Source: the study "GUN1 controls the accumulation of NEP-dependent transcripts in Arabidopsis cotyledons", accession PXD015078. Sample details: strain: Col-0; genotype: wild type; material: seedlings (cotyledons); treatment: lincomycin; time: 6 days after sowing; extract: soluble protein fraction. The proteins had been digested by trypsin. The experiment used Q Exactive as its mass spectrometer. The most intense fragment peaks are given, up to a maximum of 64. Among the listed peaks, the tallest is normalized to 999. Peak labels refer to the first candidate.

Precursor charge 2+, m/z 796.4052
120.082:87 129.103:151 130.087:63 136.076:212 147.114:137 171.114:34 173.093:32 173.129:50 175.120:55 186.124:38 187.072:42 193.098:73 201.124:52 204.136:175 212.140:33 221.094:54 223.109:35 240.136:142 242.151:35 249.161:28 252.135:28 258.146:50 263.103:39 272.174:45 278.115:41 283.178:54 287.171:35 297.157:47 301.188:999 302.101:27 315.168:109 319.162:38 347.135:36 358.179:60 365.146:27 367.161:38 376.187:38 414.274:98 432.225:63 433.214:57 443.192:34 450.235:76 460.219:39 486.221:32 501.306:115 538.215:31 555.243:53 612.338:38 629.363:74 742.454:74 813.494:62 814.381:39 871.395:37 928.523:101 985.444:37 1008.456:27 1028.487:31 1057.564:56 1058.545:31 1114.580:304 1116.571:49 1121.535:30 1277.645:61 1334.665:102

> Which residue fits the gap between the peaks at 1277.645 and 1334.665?
It works out to 57.020, which fits glycine (G) (residue mass 57.021).

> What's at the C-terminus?
K = lysine.

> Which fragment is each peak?
ion	m/z
y1-H2O	129.103
y1-NH3	130.087
imm. Y	136.076
y1	147.114
internal LG	171.114
internal SL-CO	173.129
y2-H2O	186.124
internal GE	187.072
internal GY-CO	193.098
internal SL	201.124
y2	204.136
internal GY	221.094
b3-H2O	240.136
internal LQ	242.151
b3	258.146
internal GYG	278.115
y3-H2O	283.178
a4	287.171
b4-H2O	297.157
y3	301.188
internal GED	302.101
b4	315.168
y4	414.274
b5-H2O	460.219
y5	501.306
y6-NH3	612.338
y6	629.363
y7	742.454
y8	813.494
y9	928.523
y10	1057.564
y11	1114.580
y12	1277.645
y13	1334.665

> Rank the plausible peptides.
GSLGYGEDALQSLPGK (0.99)

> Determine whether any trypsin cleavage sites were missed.
None.

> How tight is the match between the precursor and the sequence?
theoretical_mz=796.4018; error=+4.3 ppm.